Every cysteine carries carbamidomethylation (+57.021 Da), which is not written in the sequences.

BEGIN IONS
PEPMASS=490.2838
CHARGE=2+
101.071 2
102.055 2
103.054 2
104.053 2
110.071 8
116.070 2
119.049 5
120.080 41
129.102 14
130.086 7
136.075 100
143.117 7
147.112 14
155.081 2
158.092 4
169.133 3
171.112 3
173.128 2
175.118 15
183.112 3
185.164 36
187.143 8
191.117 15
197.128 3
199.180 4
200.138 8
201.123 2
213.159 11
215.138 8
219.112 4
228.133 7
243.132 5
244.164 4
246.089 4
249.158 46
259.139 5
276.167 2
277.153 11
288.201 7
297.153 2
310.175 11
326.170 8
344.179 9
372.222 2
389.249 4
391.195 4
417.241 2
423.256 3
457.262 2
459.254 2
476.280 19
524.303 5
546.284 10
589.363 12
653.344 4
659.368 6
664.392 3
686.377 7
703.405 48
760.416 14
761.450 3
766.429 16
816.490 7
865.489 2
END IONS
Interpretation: YLNISLTR
Match confidence: 0.99
Alternatives: none in contention
Mass error: +3.3 ppm | Explained intensity: 52% | Protein match: CTP synthase (DASC09_051670, A0AAV5QSI7) | Measured neutral mass: 978.553 Da
Peak labels:
immonium Y: 136.075
y1-NH3: 158.092
IS-CO internal: 173.128
y1: 175.118
IS-H2O internal: 183.112
LT-CO internal: 187.143
LT-H2O internal: 197.128
LN-CO internal: 200.138
IS internal: 201.123
LT internal: 215.138
LN internal: 228.133
a2: 249.158
y2-NH3: 259.139
y2: 276.167
b2: 277.153
y3-NH3: 372.222
y3: 389.249
b3: 391.195
y4-NH3: 459.254
y4: 476.280
y5: 589.363
b6-H2O: 686.377
y6: 703.405
y7: 816.490

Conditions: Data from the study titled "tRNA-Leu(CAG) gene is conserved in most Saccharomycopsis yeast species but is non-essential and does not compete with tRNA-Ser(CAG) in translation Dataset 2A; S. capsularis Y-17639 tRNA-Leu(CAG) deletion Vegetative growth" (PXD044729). The sample was taken from Saccharomycopsis capsularis. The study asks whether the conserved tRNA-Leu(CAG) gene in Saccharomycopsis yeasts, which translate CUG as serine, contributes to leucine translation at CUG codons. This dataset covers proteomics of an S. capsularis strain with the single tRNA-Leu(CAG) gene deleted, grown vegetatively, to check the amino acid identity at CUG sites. The sample: strain: NRRL Y-17639; genotype: tRNA-Leu(CAG) deletion; material: cells; medium: YPD agar; time: 3 days vegetative growth. Digestion of the proteins employed trypsin. The experiment used Q Exactive as its mass spectrometer. The peak lists were processed by MaxQuant, which moves fragments of known charge to their 1+ m/z.